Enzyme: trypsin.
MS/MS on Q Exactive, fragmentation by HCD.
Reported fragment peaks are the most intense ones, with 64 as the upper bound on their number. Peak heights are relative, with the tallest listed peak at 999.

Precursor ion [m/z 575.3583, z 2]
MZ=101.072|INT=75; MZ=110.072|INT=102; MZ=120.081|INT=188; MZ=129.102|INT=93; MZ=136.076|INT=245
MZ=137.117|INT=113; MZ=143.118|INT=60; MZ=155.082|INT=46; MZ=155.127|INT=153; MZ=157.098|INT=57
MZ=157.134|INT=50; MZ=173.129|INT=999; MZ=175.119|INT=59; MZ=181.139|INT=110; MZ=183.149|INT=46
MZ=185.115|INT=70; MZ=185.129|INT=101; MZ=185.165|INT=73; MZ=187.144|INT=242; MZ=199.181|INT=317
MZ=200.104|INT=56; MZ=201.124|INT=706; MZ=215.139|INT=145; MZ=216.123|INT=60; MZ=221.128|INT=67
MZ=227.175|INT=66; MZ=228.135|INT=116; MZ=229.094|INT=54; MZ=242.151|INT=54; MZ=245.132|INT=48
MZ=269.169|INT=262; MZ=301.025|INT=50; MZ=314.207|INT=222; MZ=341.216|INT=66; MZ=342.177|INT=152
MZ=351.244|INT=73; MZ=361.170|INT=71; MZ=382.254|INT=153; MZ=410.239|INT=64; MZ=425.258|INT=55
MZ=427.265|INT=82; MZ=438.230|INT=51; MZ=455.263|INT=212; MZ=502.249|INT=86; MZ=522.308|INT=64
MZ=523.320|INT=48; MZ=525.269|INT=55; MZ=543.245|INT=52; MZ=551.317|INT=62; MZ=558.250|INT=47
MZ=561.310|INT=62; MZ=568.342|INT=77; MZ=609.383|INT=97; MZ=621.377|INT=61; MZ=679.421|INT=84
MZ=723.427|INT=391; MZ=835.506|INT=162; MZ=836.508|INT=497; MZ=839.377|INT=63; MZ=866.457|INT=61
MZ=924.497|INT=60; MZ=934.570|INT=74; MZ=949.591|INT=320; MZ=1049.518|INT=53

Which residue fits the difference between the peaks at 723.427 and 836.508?
The peaks are 113.081 apart, matching leucine or isoleucine (L/I) with residue mass 113.084.

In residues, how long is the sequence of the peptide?
It has 10 residues.

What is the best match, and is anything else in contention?
SLILNNIINK[Label:13C(6)15N(2)] [99%]

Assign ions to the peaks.
137.117: y1-18
155.127: y1
173.129: a2
199.181: LI-28 internal
201.124: b2
227.175: LI internal
228.135: LN internal
229.094: NN internal
269.169: y2
314.207: b3
341.216: ILN internal
342.177: LNN internal
382.254: y3
410.239: y7-17^2
455.263: ILNN internal
523.320: b5-18
609.383: y5
723.427: y6
836.508: y7
949.591: y8

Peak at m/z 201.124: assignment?
Ion b2 is the peak at m/z 201.124: the first 2 residues (SL), charge 1+.

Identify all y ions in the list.
y1, y2, y3, y5, y6, y7 and y8.

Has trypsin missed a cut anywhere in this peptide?
Count: 0.

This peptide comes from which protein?
Kinetochore-associated protein 1 (KNTC1, P50748), residues 2126 to 2135.